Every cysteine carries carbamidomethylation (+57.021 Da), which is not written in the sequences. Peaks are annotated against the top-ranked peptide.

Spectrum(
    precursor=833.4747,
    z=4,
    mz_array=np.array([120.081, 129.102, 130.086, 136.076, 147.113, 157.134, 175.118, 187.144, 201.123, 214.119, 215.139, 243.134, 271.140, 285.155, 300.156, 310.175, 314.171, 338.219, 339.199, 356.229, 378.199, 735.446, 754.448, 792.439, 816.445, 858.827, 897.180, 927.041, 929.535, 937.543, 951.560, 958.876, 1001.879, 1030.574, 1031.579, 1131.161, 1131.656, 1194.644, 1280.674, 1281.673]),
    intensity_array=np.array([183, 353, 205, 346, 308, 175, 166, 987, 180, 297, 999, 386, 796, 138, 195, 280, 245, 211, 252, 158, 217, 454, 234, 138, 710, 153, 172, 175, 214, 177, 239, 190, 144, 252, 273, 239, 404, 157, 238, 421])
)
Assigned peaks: 129.102 [y1-H2O] | 130.086 [y1-NH3] | 136.076 [imm. Y] | 147.113 [y1] | 187.144 [a2] | 215.139 [b2] | 300.156 [AID internal] | 310.175 [y2] | 314.171 [LEA internal] | 735.446 [y12^2] | 754.448 [y19^3] | 858.827 [y22^3] | 897.180 [y23^3] | 1131.161 [y19^2] | 1131.656 [y9]
Possible peptides:
  TLLEAIDAIEPPKRPTDKPLRLPLQDVYK with an M+1 precursor (35%)
Observed mass: 3329.870 Da (M+1 peak)

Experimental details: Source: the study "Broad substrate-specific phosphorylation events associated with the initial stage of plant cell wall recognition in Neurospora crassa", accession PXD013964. The sample was obtained from Neurospora crassa. Proteins were digested with trypsin. MS used: Q Exactive.